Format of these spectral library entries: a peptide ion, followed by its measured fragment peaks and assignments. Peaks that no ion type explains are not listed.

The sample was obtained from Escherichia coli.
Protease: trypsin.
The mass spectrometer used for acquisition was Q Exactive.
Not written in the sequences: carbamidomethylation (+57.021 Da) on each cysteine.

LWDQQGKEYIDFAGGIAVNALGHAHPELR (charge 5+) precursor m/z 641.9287
120.081 58 immonium F
136.076 28 immonium Y
143.118 23 GI-CO internal
158.092 13 y1-NH3
159.092 17 immonium W
171.113 9 GI internal
175.119 23 y1
186.088 10 QG internal
214.119 8 VN internal
228.135 10 GGI internal
235.108 15 DF-CO internal
263.103 13 DF internal
271.176 12 y2-NH3
272.175 27 a2
285.156 16 AVN internal
288.203 31 y2
299.171 20 NAL internal
300.170 39 b2
356.192 16 AVNA internal
430.231 26 y7^2
458.741 37 y8^2
462.253 12 y13^3
514.298 84 y4
515.280 39 y9^2
550.802 30 y10^2
574.773 16 b9^2
599.311 13 y11-NH3^2
607.823 90 y11^2
651.357 50 y5
657.357 68 y12^2
671.315 11 b5
684.364 15 y13-NH3^2
688.828 38 b11^2
689.329 39 b11^2 M+1
692.876 100 y13^2
722.395 44 y6
777.927 21 y15^2
806.440 51 y16^2
841.959 17 y17^2
842.460 20 y17^2 M+1
854.900 9 b15^2
859.453 16 y7
916.474 57 y8
985.475 12 b8
1029.559 23 y9
1148.538 16 b9
1214.639 12 y11
1261.621 10 b10
1376.650 11 b11
Estimated confidence: very strong